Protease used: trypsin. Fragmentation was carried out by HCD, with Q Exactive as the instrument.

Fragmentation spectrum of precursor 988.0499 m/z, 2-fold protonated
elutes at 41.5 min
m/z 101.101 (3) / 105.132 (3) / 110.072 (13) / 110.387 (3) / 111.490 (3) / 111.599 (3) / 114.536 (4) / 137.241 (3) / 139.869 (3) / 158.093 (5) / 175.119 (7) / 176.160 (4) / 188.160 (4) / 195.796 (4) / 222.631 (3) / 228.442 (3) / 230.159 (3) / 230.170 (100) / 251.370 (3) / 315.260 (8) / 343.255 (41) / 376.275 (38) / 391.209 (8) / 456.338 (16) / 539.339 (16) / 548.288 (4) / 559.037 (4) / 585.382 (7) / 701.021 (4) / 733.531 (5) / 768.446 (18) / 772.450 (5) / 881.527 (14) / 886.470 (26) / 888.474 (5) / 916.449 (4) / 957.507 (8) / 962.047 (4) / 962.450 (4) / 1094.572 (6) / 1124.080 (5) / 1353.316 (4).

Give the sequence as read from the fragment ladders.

The precursor, m/z 988.0499 with charge state 2+, has neutral mass 1974.085 Da.

y ladder (C-terminus first), start = water + proton (19.018):
y1 376.275: +357.257 = K(+229.16)
y2 539.339: +163.064 = Y
y4 768.446: +229.107 = perhaps Q + T (order unknown)
y5 881.527: +113.081 = L/I
Subtracting the last y ion from MH+: 1093.57 = a gap, left open

b series, N-terminal end first, starting from the mass of a proton (1.007):
b1 343.255: +342.248 = L/I with the terminal +229.16
b2 456.338: +113.083 = L/I
b3 585.382: +129.044 = E
b 886.470: +301.088 = perhaps D + W (order unknown)
b 957.507: +71.037 = A
b 1094.572: +137.065 = H

Result: (tmt)-LLE(301.088 Da)AHL(229.107 Da)YK(tmt), incomplete where a mass is shown. L = Leu or Ile.

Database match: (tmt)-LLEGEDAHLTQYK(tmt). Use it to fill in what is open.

GED accounts for the 301.088 gap (calc. 301.091).
TQ accounts for the 229.107 gap (calc. 229.106).
The whole peptide comes to 1974.083 Da, against 1974.085 measured.

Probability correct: 99%
Marked peaks:
mz,ion
230.170,tag ion
343.255,b1
376.275,y1
886.470,b6
768.446,y4
456.338,b2
539.339,y2
881.527,y5
110.072,imm. H
315.260,a1
957.507,b7
585.382,b3
1094.572,b8